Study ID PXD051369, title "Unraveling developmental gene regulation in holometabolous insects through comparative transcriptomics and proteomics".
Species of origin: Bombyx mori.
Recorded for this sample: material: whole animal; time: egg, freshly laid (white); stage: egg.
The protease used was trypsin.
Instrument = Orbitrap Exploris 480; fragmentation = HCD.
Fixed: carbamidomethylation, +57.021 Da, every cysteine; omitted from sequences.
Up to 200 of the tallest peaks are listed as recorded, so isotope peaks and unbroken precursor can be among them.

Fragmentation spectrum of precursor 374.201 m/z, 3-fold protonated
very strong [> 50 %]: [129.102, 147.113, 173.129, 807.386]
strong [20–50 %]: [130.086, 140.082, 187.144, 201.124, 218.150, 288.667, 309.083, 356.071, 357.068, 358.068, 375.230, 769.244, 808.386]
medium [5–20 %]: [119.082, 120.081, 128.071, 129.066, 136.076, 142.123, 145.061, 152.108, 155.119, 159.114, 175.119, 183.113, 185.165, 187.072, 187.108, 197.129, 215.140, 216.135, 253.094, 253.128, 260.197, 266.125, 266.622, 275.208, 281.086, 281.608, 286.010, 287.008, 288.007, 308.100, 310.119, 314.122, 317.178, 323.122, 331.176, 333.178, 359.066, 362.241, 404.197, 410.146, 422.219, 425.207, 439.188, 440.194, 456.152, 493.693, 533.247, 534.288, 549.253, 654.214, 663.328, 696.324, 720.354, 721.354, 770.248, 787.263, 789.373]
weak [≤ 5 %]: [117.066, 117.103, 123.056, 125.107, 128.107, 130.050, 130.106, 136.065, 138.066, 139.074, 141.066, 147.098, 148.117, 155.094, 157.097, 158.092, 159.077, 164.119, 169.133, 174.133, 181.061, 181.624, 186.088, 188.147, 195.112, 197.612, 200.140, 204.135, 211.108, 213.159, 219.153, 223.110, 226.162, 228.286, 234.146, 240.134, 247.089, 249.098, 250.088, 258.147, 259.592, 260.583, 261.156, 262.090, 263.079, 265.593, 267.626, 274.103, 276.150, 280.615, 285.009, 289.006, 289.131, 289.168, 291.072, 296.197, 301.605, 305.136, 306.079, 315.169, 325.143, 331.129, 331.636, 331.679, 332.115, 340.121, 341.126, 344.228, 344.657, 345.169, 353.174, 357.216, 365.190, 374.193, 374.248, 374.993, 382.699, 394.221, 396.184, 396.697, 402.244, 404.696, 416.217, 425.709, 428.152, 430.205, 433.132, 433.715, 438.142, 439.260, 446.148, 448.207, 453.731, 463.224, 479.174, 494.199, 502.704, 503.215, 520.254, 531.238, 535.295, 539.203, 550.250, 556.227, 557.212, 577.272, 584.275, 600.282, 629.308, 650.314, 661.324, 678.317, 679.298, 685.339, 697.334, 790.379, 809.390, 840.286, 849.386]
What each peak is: 147.113 [y1 +K], 275.208 [y2 +K], 362.241 [y3 +S], 181.624 [y3^2], 534.288 [y5 +GD], 663.328 [y6 +E], 720.354 [y7 +G], 807.386 [y8 +S], 404.197 [y8^2], 453.731 [y9^2 +V], 215.140 [b2 +LT], 129.102 [y1-18], 130.086 [y1-17], 344.228 [y3-18], 789.373 [y8-18], 197.129 [b2-18], 296.197 [b3-18], 187.144 [a2], 274.103 [internal SGE], 130.106 [y1-18 isotope], 148.117 [y1 isotope], 188.147 [a2 isotope], 404.696 [y8^2 isotope], 535.295 [y5 isotope], 721.354 [y7 isotope], 790.379 [y8-18 isotope], 808.386 [y8 isotope], 809.390 [y8 2nd isotope]
Interpretation: LTVSGEGDSKK
Match probability: 99%
Not ruled out: nothing close
Backbone bonds with an ion: 8 of 10
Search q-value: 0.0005
Species: Bombyx mori